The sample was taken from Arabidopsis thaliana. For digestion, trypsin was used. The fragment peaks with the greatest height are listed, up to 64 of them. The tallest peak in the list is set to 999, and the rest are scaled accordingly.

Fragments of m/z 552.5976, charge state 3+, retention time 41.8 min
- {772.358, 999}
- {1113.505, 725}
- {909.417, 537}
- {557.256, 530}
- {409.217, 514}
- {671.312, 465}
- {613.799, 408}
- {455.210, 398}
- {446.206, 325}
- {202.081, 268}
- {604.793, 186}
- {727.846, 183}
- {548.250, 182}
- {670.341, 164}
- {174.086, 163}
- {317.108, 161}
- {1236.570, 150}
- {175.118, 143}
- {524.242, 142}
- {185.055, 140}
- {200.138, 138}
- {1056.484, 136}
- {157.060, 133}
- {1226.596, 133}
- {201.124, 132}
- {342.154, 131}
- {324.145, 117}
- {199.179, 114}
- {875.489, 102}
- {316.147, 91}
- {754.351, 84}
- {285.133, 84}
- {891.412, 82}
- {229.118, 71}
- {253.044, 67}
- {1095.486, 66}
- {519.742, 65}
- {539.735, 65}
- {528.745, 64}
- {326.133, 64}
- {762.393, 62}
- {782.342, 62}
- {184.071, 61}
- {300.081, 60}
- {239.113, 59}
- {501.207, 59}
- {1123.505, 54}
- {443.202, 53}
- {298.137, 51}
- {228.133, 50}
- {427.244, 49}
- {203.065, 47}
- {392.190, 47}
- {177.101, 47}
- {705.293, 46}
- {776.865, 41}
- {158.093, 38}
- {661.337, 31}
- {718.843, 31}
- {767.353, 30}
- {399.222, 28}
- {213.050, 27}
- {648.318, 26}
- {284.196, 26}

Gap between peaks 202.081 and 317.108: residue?
gap=115.027; residue=aspartate (D); residue mass=115.027

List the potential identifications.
{"NSDLIGFHTFDYAR": 0.99}

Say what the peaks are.
772.358 (y6) | 1113.505 (y9) | 909.417 (y7) | 557.256 (y9++) | 409.217 (y3) | 671.312 (y5) | 613.799 (y10++) | 455.210 (y7++) | 446.206 (y7-H2O++) | 202.081 (b2) | 604.793 (y10-H2O++) | 727.846 (y12++) | 548.250 (y9-H2O++) | 670.341 (y11++) | 174.086 (a2) | 317.108 (b3) | 175.118 (y1) | 524.242 (y4) | 185.055 (b2-NH3) | 1056.484 (y8) | 1226.596 (y10) | 201.124 (internal DL-CO) | 342.154 (internal GFH) | 316.147 (internal SDL) | 754.351 (y6-H2O) | 285.133 (internal FH) | 891.412 (y7-H2O) | 229.118 (internal DL) | 1095.486 (y9-H2O) | 519.742 (y8-H2O++) | 528.745 (y8++) | 184.071 (b2-H2O) | 300.081 (b3-NH3) | 239.113 (internal HT) | 501.207 (internal HTFD) | 443.202 (internal GFHT) | 298.137 (internal SDL-H2O) | 203.065 (internal SD) | 392.190 (y3-NH3) | 158.093 (y1-NH3) | 661.337 (y11-H2O++) | 718.843 (y12-H2O++) | 399.222 (internal DLIG) | 284.196 (internal LIG)